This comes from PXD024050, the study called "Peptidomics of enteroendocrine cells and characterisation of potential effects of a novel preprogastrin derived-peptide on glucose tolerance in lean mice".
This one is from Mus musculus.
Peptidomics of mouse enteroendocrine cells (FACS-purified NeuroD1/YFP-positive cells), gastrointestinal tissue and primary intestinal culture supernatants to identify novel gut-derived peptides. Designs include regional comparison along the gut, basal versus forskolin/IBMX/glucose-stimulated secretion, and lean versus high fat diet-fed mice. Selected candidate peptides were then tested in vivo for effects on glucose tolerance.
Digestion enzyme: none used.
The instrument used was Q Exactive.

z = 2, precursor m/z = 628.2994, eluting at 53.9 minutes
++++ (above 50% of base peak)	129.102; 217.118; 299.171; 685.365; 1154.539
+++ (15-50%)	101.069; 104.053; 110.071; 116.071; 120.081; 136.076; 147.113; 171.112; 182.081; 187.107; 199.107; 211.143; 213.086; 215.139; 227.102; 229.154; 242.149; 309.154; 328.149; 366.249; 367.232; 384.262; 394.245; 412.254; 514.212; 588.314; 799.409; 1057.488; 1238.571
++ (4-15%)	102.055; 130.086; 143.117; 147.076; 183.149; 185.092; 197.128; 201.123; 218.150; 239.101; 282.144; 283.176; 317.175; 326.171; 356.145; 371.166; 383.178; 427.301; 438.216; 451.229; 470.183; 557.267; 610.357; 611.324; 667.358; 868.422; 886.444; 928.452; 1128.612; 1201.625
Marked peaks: 102.06 [immonium E], 129.10 [y1-H2O], 130.09 [y1-NH3], 147.11 [y1], 171.11 [a2], 199.11 [b2], 201.12 [y2-NH3], 218.15 [y2], 282.14 [int. PPS], 309.15 [int. NPP], 328.15 [b3], 356.15 [int. PEE], 470.18 [int. PEEN], 588.31 [y5], 667.36 [y6-H2O], 685.37 [y6], 799.41 [y7], 928.45 [y8], 1057.49 [y9], 1154.54 [y10]
Sequence: TPEENPPSWAK - 0.99
Mods: none | Calculated mass: 1254.5881 Da | Error: -3.0 ppm | Bond coverage: 8 of 10 | Protein match: Jupiter microtubule associated homolog 1 (Jpt1, P97825) | Position in protein: 54-64 | Protein's organism: Mus musculus